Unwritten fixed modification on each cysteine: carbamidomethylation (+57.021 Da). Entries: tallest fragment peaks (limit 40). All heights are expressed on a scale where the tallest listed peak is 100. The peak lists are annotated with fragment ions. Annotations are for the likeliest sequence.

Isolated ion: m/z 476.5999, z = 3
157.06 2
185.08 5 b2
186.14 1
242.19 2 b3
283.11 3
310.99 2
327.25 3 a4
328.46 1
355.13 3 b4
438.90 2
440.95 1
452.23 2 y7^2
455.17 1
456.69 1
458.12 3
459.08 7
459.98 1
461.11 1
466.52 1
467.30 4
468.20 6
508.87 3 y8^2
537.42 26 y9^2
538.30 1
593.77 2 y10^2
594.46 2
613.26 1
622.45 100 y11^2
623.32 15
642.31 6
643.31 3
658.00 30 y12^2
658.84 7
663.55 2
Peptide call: IAGLGLNDEELKR
Estimated probability: 0.99
Could also be: none
Monoisotopic mass: 1426.7780 Da | Species: Ceratopteris richardii | Precursor neutral mass: 1426.778 Da | Order not shown by the fragments: N7-R13

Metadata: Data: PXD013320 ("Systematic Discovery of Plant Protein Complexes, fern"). Origin (species): Ceratopteris richardii. Experimental condition: run type: fraction series; material: frond extract; extract: native extract, size exclusion chromatography. Digestion: trypsin. The spectra were recorded on Orbitrap Fusion. Low-resolution MS/MS; allow 0.5 m/z on fragment masses.